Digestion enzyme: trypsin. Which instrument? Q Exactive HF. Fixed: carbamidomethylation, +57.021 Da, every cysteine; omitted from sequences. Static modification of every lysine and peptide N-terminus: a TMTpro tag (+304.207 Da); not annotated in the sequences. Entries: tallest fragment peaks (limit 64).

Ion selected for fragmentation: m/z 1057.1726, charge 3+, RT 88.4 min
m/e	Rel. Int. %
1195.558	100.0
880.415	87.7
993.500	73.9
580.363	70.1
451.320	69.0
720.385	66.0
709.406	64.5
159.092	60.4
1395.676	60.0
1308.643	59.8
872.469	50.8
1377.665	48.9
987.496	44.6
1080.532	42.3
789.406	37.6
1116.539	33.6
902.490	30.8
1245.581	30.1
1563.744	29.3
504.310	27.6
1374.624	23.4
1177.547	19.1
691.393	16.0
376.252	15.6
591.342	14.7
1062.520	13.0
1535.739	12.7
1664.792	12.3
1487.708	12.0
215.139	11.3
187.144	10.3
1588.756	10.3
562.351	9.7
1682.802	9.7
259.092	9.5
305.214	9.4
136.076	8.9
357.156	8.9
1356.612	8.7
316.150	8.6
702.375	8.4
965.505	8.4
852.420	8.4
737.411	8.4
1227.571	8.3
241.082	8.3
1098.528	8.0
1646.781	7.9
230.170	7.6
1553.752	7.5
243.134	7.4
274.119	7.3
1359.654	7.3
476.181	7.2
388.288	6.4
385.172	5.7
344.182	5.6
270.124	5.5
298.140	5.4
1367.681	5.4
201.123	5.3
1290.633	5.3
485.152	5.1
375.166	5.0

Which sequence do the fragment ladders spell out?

Precursor (3+) at m/z 1057.1726: neutral mass 3168.496 Da.

From a start of water plus a proton (19.018), the y ions read from the C-terminal end:
y1 451.320: +432.302 = K(+304.21)
y2 580.363: +129.043 = E
y3 709.406: +129.043 = E
y4 872.469: +163.063 = Y
y5 987.496: +115.027 = D
y6 1116.539: +129.043 = E
y7 1245.581: +129.042 = E
y8 1374.624: +129.043 = E
y9 1487.708: +113.084 = L/I
y10 1588.756: +101.048 = T
What is left from the last y ion to MH+: 1580.75 = unidentified residues

b series, read from the N-terminus, starting from a proton (1.007):
b1 376.252: +375.245 = A with the terminal +304.21
b2 504.310: +128.058 = Q
b3 591.342: +87.032 = S
b4 720.385: +129.043 = E
b5 880.415: +160.030 = C(+57.02)
b6 993.500: +113.085 = L/I
b7 1080.532: +87.032 = S
b8 1195.558: +115.026 = D
b9 1308.643: +113.085 = L/I
b10 1395.676: +87.033 = S
b12 1682.802: +287.126 = a gap, perhaps M + R, or T + W

Across the two ladders, b 1395.676 to the complement of y 1588.756: 186.08 = W

The match is the peptide AQSECLSDLSWTLEEEDYEEK. Its calculated mass is 3168.494 Da. The masses do not tell L from I, so that choice is not read from the ladders.

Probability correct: 0.99
Identified fragments: {"451.32": "y1", "580.36": "y2", "709.41": "y3", "872.47": "y4", "987.50": "y5", "1116.54": "y6", "1245.58": "y7", "1374.62": "y8", "1487.71": "y9", "1588.76": "y10", "376.25": "b1", "504.31": "b2", "591.34": "b3", "720.39": "b4", "880.42": "b5", "993.50": "b6", "1080.53": "b7", "1195.56": "b8", "1308.64": "b9", "1395.68": "b10", "1682.80": "b12", "562.35": "y2-H2O", "691.39": "y3-H2O", "1098.53": "y6-H2O", "1227.57": "y7-H2O", "1356.61": "y8-H2O", "702.38": "b4-H2O", "1062.52": "b7-H2O", "1177.55": "b8-H2O", "1290.63": "b9-H2O", "1377.67": "b10-H2O", "1563.74": "b11-H2O", "1664.79": "b12-H2O", "852.42": "a5", "965.51": "a6", "1367.68": "a10", "187.14": "int(TL-CO)", "201.12": "int(LS)", "215.14": "int(TL)", "241.08": "int(EE-H2O)", "243.13": "int(LE)", "259.09": "int(EE)", "274.12": "int(SW)", "298.14": "int(LSD-H2O)", "316.15": "int(LSD)", "344.18": "int(TLE)", "357.16": "int(SWT-H2O)", "375.17": "int(SWT)", "476.18": "int(CLSD)", "136.08": "imm(Y)", "159.09": "imm(W)", "305.21": "intact tag"}